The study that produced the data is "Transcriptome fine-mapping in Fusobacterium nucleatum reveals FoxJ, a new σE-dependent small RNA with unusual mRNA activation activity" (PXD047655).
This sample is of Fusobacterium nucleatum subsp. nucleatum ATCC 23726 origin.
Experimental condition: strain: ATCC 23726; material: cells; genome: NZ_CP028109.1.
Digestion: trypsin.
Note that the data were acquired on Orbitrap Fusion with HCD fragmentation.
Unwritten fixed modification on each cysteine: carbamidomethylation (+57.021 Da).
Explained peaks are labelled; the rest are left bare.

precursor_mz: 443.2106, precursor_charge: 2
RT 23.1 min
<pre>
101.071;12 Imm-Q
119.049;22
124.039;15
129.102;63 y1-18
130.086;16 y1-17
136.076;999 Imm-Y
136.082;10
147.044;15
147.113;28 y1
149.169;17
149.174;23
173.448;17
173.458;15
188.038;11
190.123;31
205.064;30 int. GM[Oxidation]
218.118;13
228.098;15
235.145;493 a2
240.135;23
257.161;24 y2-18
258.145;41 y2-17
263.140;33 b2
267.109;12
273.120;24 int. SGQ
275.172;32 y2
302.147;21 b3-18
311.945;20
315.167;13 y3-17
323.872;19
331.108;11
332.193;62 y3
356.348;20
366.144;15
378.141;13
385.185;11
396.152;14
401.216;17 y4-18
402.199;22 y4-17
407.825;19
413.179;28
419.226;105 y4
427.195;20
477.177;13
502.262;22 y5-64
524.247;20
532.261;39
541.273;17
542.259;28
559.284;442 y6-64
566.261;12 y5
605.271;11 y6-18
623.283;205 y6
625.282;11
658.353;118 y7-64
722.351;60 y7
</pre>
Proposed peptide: YVGM[Oxidation]SGQK (99%)
PTMs: oxidation on M4
Molecular formula: C37H60N10O13S
Calculated mass: 884.4062 Da
Precursor mass error: +0.5 ppm
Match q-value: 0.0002
Source protein: Rubredoxin (bcd, D5RDA0)
Residues: 490-497
Species: Fusobacterium nucleatum
Precursor neutral mass: 884.407 Da
Order not fixed by the main ion series: none